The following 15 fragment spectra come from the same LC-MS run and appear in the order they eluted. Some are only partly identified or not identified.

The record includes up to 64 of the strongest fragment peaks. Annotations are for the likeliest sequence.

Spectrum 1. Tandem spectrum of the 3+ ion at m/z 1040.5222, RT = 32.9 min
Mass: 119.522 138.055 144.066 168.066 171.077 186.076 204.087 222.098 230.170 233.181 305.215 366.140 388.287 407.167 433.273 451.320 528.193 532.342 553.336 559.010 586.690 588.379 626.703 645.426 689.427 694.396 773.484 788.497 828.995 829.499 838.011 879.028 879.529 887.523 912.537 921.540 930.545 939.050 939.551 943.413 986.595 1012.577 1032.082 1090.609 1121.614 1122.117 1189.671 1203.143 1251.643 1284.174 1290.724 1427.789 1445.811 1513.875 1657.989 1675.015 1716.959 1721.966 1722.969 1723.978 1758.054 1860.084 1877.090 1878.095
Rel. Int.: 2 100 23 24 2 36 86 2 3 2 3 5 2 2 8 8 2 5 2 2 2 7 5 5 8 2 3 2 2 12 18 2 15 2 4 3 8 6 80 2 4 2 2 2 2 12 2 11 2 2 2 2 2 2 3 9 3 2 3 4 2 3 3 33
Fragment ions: 451.320 -> y1+ +K(+304.21), 588.379 -> y2+ +H, 689.427 -> y3+ +T, 788.497 -> y4+ +V, 433.273 -> b1+ +(+304.21)-Q, 532.342 -> b2+ +V, 645.426 -> b3+ +I, 773.484 -> b4+ +Q, 887.523 -> b5+ +N, 986.595 -> b6+ +V, 1012.577 -> y6-H2O+, 138.055 -> HexNAc fragment oxonium, 144.066 -> HexNAc fragment oxonium, 168.066 -> HexNAc-2H2O oxonium, 186.076 -> HexNAc-H2O oxonium, 204.087 -> HexNAc oxonium, 366.140 -> HexHexNAc oxonium, 528.193 -> Hex2HexNAc oxonium, 559.010 -> Y0+++, 626.703 -> Y1+++, 694.396 -> Y2+++, 838.011 -> Y0++, 939.551 -> Y1++, 1122.117 -> Y3++, 1203.143 -> Y4++, 1284.174 -> Y5++, 1675.015 -> Y0+, 1878.095 -> Y1+, 305.215 -> tag ion
Candidate peptides:
1) (+304.21)-QVIQN(+1444.53)VTHK(+304.21), 90%
Calculated monoisotopic mass: 3118.5413 Da

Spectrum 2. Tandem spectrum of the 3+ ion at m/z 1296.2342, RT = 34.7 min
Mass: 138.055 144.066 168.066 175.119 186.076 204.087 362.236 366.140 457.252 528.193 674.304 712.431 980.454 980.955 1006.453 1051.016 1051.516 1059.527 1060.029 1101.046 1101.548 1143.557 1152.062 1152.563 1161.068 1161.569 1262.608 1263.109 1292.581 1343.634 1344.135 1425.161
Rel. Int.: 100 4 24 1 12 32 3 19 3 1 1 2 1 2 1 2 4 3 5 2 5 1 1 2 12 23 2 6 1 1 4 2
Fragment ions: 175.119 -> y1+ +R, 457.252 -> y4+ +PGQ, 674.304 -> y6+ +GC(+57.02), 1006.453 -> y9+ +GFQ, 1292.581 -> y12+ +GTQ, 362.236 -> b1+ +(+304.21)-G, 712.431 -> b5+, 138.055 -> HexNAc fragment oxonium, 144.066 -> HexNAc fragment oxonium, 168.066 -> HexNAc-2H2O oxonium, 186.076 -> HexNAc-H2O oxonium, 204.087 -> HexNAc oxonium, 366.140 -> HexHexNAc oxonium, 528.193 -> Hex2HexNAc oxonium, 1059.527 -> Y0++, 1161.068 -> Y1++, 1262.608 -> Y2++, 1343.634 -> Y3++, 1060.029 -> Y0++ isotope, 1161.569 -> Y1++ isotope, 1263.109 -> Y2++ isotope, 1344.135 -> Y3++ isotope
Candidate peptides:
1) (+304.21)-GPPGVNGTQGFQGC(+57.02)PGQR plus an N-glycan near 1769 Da; its composition is open, 90%

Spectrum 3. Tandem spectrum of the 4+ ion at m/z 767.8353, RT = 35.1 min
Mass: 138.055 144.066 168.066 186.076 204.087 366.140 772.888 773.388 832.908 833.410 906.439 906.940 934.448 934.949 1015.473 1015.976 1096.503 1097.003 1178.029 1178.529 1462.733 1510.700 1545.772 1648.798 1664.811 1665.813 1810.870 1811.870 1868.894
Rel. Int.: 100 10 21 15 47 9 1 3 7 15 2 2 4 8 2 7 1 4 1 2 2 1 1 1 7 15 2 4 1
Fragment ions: nothing assigned
Candidate peptides: no peptide assigned

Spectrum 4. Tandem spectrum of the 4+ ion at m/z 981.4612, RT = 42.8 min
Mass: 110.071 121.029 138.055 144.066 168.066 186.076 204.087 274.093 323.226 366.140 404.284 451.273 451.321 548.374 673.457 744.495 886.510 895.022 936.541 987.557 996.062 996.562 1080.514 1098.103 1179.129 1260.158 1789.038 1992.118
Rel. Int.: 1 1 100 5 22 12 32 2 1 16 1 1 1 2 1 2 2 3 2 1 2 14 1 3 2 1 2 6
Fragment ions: 451.321 -> y1+ +K(+304.21), 404.284 -> b1+ +(+304.21)-V, 673.457 -> b4+ +GLV, 744.495 -> b5+ +A, 138.055 -> HexNAc fragment oxonium, 144.066 -> HexNAc fragment oxonium, 168.066 -> HexNAc-2H2O oxonium, 186.076 -> HexNAc-H2O oxonium, 204.087 -> HexNAc oxonium, 366.140 -> HexHexNAc oxonium, 895.022 -> Y0++, 996.562 -> Y1++, 1098.103 -> Y2++, 1179.129 -> Y3++, 1260.158 -> Y4++, 1789.038 -> Y0+, 1992.118 -> Y1+
Candidate peptides:
1) (+304.21)-VGLVAYSNETK(+304.21) plus an N-glycan near 2134 Da; its composition is open, 90%

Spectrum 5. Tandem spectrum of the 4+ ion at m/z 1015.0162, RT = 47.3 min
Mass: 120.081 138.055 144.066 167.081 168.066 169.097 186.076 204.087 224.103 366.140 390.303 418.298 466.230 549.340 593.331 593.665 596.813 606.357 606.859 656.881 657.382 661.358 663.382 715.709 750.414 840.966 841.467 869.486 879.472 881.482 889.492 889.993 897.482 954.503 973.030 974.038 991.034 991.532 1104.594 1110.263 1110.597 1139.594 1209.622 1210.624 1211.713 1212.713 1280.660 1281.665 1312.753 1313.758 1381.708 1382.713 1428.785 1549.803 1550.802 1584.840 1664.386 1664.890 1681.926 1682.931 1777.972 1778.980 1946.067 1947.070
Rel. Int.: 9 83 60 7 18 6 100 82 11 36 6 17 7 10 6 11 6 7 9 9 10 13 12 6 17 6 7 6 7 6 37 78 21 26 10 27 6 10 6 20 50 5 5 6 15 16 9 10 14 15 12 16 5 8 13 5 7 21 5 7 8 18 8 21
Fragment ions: nothing assigned
Candidate peptides: no reliable match

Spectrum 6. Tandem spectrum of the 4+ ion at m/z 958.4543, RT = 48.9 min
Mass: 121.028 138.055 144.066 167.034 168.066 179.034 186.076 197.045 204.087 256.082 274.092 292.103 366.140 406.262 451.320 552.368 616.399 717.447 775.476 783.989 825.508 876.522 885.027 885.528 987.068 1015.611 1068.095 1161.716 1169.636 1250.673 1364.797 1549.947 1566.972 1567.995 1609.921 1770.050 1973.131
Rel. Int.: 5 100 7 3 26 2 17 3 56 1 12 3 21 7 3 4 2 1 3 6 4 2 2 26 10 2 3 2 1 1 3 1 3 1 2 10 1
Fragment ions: 451.320 -> y1+ +K(+304.21), 552.368 -> y2+ +T, 1161.716 -> y8+, 406.262 -> b1+ +(+304.21)-T, 616.399 -> b3+ +PL, 717.447 -> b4+ +T, 1015.611 -> b7+ +ANI, 138.055 -> HexNAc fragment oxonium, 144.066 -> HexNAc fragment oxonium, 168.066 -> HexNAc-2H2O oxonium, 186.076 -> HexNAc-H2O oxonium, 204.087 -> HexNAc oxonium, 366.140 -> HexHexNAc oxonium, 783.989 -> Y0++, 885.528 -> Y1++, 987.068 -> Y2++, 1068.095 -> Y3++, 1566.972 -> Y0+, 1770.050 -> Y1+, 1973.131 -> Y2+
Candidate peptides:
1) (+304.21)-TPLTANITK(+304.21) with an N-glycan of about 2264 Da, composition not settled, 90%

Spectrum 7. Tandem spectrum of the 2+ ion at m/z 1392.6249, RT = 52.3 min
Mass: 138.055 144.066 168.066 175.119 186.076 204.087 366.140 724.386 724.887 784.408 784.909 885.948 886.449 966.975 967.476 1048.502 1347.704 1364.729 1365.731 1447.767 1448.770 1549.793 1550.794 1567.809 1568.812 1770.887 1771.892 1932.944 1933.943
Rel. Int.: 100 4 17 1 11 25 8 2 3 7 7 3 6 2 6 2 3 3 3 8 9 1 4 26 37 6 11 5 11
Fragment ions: nothing assigned
Candidate peptides: none found

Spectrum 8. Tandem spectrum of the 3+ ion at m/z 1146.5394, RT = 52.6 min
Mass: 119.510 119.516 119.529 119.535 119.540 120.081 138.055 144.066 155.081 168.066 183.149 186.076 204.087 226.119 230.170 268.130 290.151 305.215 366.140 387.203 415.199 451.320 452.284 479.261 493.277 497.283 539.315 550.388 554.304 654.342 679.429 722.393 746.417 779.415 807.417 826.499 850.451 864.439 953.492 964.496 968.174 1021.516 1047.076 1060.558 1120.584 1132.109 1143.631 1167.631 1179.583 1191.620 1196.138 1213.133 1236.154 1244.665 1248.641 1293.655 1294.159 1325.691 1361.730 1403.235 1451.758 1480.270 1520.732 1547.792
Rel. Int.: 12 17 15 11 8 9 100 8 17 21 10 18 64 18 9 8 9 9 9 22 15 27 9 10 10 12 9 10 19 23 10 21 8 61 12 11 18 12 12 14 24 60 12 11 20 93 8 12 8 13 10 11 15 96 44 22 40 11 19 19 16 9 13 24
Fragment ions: nothing assigned
Candidate peptides: no peptide assigned

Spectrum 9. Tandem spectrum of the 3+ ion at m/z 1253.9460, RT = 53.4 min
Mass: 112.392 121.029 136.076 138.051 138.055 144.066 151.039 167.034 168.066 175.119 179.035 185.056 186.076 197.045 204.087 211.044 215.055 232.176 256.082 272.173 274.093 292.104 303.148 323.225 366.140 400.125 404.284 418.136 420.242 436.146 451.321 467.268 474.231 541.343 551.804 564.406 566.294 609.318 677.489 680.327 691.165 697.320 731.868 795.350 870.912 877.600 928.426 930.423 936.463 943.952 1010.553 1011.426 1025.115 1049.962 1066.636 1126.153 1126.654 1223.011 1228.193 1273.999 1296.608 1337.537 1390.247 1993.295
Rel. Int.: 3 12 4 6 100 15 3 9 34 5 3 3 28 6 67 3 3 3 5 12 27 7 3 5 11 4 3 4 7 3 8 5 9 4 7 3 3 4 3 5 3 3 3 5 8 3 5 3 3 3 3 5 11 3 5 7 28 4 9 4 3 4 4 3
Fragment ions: 451.321 -> y1+ +K(+304.21), 564.406 -> y2+ +L, 677.489 -> y3+ +L, 877.600 -> y5+ +SI, 404.284 -> b1+ +(+304.21)-V, 541.343 -> b2+ +H, 138.055 -> HexNAc fragment oxonium, 144.066 -> HexNAc fragment oxonium, 168.066 -> HexNAc-2H2O oxonium, 186.076 -> HexNAc-H2O oxonium, 204.087 -> HexNAc oxonium, 274.093 -> NeuAc-H2O oxonium, 292.104 -> NeuAc oxonium, 366.140 -> HexHexNAc oxonium, 1025.115 -> Y0++, 1126.654 -> Y1++, 1228.193 -> Y2++, 1390.247 -> Y4++
Candidate peptides:
1) (+304.21)-VHIN(+1710.60)TTSDSILLK(+304.21), 90%
Calculated monoisotopic mass: 3758.8103 Da

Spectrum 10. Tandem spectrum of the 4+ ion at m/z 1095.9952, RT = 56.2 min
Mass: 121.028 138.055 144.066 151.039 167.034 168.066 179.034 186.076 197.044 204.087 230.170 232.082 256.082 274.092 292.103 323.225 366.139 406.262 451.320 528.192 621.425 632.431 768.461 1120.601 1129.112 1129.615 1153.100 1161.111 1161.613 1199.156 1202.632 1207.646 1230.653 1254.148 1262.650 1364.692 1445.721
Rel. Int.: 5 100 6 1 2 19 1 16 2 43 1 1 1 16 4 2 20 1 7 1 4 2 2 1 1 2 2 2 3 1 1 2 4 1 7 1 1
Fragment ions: nothing assigned
Candidate peptides: no peptide assigned

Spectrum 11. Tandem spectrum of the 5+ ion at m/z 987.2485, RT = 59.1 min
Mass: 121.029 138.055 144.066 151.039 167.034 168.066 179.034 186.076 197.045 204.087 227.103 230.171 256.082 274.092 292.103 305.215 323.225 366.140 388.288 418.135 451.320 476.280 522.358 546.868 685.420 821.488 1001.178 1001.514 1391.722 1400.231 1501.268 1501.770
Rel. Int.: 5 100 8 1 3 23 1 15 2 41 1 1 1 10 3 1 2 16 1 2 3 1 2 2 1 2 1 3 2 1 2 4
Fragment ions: nothing assigned
Candidate peptides: unassigned

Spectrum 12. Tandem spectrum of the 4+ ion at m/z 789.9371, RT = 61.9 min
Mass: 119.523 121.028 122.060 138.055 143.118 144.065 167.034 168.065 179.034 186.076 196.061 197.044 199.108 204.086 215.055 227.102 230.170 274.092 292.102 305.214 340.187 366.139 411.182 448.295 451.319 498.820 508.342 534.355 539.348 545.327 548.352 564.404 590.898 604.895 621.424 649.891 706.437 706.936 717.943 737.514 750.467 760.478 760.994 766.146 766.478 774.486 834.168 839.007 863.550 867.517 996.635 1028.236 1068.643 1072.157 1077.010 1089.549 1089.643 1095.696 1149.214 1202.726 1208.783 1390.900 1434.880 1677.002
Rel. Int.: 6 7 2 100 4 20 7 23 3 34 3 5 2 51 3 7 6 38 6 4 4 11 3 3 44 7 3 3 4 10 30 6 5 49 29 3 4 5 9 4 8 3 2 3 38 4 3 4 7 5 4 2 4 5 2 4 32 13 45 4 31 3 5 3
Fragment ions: 451.319 -> y1+ +K(+304.21), 564.404 -> y2+ +I, 621.424 -> y3+ +G, 750.467 -> y4+ +E, 863.550 -> y5+ +I, 1089.643 -> y7+ +PE, 545.327 -> y7++, 1202.726 -> y8+ +I, 737.514 -> b1+ +(+304.21)-K(+304.21), 448.295 -> b3++ +SA, 996.635 -> b4+ +T, 498.820 -> b4++, 1095.696 -> b5+ +V, 548.352 -> b5++, 1208.783 -> b6+ +I, 604.895 -> b6++, 1434.880 -> b8+ +PE, 717.943 -> b8++, 774.486 -> b9++ +I, 1677.002 -> b10+ +E, 839.007 -> b10++, 867.517 -> b11++ +G, 539.348 -> b5-H2O++, 138.055 -> HexNAc fragment oxonium, 144.065 -> HexNAc fragment oxonium, 168.065 -> HexNAc-2H2O oxonium, 186.076 -> HexNAc-H2O oxonium, 204.086 -> HexNAc oxonium, 274.092 -> NeuAc-H2O oxonium, 292.102 -> NeuAc oxonium, 366.139 -> HexHexNAc oxonium, 766.478 -> Y0+++, 834.168 -> Y1+++, 1149.214 -> Y0++, 199.108 -> int(PE-CO), 227.102 -> int(PE), 340.187 -> int(IPE), 305.214 -> tag ion
Candidate peptides:
1) (+304.21)-K(+304.21)SATVIPEIEGIK(+304.21) plus O-linked sugar of composition HexNAc2Hex1NeuAc1 (+859.307 Da), site not determined, 90%

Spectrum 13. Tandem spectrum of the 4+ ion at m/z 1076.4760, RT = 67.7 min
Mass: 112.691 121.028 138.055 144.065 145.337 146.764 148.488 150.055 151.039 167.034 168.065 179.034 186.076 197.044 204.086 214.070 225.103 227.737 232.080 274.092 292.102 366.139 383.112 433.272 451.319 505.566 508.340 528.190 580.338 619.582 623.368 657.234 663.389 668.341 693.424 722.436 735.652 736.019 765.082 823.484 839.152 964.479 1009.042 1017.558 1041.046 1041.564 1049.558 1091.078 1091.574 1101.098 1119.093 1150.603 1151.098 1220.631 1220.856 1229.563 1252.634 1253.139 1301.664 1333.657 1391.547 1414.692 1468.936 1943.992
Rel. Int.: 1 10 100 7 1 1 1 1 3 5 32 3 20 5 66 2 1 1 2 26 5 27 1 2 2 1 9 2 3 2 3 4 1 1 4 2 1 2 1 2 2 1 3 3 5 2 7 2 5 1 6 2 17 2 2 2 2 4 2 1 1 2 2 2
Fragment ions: 451.319 -> y1+ +K(+304.21), 508.340 -> y2+ +G, 623.368 -> y3+ +D, 722.436 -> y4+ +V, 823.484 -> y5+ +T, 433.272 -> b2+ +(+304.21)-GA, 580.338 -> b3+ +F, 693.424 -> b4+ +I, 1041.564 -> b7+ +SNF, 138.055 -> HexNAc fragment oxonium, 144.065 -> HexNAc fragment oxonium, 168.065 -> HexNAc-2H2O oxonium, 186.076 -> HexNAc-H2O oxonium, 204.086 -> HexNAc oxonium, 274.092 -> NeuAc-H2O oxonium, 292.102 -> NeuAc oxonium, 366.139 -> HexHexNAc oxonium, 528.190 -> Hex2HexNAc oxonium, 657.234 -> HexHexNAcNeuAc oxonium, 1049.558 -> Y0++, 1151.098 -> Y1++, 1252.634 -> Y2++, 1333.657 -> Y3++, 1414.692 -> Y4++, 1253.139 -> Y2++ isotope
Candidate peptides:
1) (+304.21)-GAFISN(+2204.77)FSM(+15.99)TVDGK(+304.21), 90%
Calculated monoisotopic mass: 4301.8786 Da

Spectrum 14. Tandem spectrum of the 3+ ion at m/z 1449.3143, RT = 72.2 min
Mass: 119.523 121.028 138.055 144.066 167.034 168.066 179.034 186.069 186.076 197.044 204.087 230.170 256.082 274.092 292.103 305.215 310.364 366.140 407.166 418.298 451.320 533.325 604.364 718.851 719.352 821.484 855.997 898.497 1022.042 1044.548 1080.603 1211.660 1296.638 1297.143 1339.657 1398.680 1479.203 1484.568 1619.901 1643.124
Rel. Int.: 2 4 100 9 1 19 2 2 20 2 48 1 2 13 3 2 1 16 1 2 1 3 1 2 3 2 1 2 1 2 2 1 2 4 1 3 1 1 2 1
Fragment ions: 418.298 -> b1+ +(+304.21)-L, 533.325 -> b2+ +D, 604.364 -> b3+ +A, 898.497 -> b5+ +FF, 1211.660 -> b8+ +ALE, 138.055 -> HexNAc fragment oxonium, 144.066 -> HexNAc fragment oxonium, 168.066 -> HexNAc-2H2O oxonium, 186.076 -> HexNAc-H2O oxonium, 204.087 -> HexNAc oxonium, 274.092 -> NeuAc-H2O oxonium, 292.103 -> NeuAc oxonium, 366.140 -> HexHexNAc oxonium, 1296.638 -> Y1++, 1479.203 -> Y3++, 305.215 -> tag ion, 1297.143 -> Y1++ isotope
Candidate peptides:
1) (+304.21)-LDAFFALEGFPTEPN(+1954.70)SSSR as its M+2 isotope, 90%
Calculated monoisotopic mass: 4342.8958 Da

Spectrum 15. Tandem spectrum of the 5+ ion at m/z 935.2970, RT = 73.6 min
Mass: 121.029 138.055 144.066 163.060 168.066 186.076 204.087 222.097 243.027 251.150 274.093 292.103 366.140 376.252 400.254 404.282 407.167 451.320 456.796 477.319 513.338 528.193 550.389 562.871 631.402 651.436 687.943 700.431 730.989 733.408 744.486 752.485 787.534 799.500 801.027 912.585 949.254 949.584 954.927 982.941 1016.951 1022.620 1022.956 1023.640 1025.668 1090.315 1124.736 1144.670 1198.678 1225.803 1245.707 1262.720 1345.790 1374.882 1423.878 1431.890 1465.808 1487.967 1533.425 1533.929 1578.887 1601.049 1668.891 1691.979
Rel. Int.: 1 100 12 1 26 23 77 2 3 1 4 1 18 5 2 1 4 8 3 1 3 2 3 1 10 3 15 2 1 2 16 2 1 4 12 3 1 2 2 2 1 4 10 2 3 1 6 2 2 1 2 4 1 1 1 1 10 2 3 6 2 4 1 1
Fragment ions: 451.320 -> y1+ +K(+304.21), 550.389 -> y2+ +V, 651.436 -> y3+ +T, 752.485 -> y4+ +T, 1262.720 -> y9+, 376.252 -> b1+ +(+304.21)-A, 700.431 -> b5+, 799.500 -> b6+ +V, 912.585 -> b7+ +I, 1025.668 -> b8+ +L, 1124.736 -> b9+ +V, 631.402 -> b10++ +H, 1374.882 -> b11+ +L, 687.943 -> b11++, 1487.967 -> b12+ +I, 744.486 -> b12++, 1601.049 -> b13+ +I, 801.027 -> b13++, 1245.707 -> y9-NH3+, 1023.640 -> y16-H2O++, 138.055 -> HexNAc fragment oxonium, 144.066 -> HexNAc fragment oxonium, 168.066 -> HexNAc-2H2O oxonium, 186.076 -> HexNAc-H2O oxonium, 204.087 -> HexNAc oxonium, 366.140 -> HexHexNAc oxonium, 528.193 -> Hex2HexNAc oxonium, 954.927 -> Y0+++, 1022.620 -> Y1+++, 1090.315 -> Y2+++, 1431.890 -> Y0++, 1533.425 -> Y1++, 251.150 -> int(HL), 477.319 -> int(HLII), 1022.956 -> Y1+++ isotope, 1533.929 -> Y1++ isotope
Candidate peptides:
1) (+304.21)-APLGGVILVHLIIPGLNETTVK(+304.21) with an N-glycan of about 1810 Da, composition not settled, 90%

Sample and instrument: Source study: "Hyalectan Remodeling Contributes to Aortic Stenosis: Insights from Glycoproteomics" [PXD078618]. This one is from Homo sapiens. Glycoproteomic profiling of human aortic valve leaflets to study extracellular matrix and proteoglycan (hyalectan) remodeling in calcific aortic valve disease. Control valves from transplant donors were compared with noncalcified and calcified regions of diseased valves, multiplexed by TMTpro labelling with a pooled reference channel. Sample conditions: material: aortic valve leaflet; extract: guanidine HCl extract, glycopeptide enriched (HILIC-Z); multiplexed groups: control valve, noncalcified and calcified regions of diseased valve, pooled reference. The enzyme used for digestion was trypsin. MS2 spectra: HCD, acquired on Orbitrap Ascend.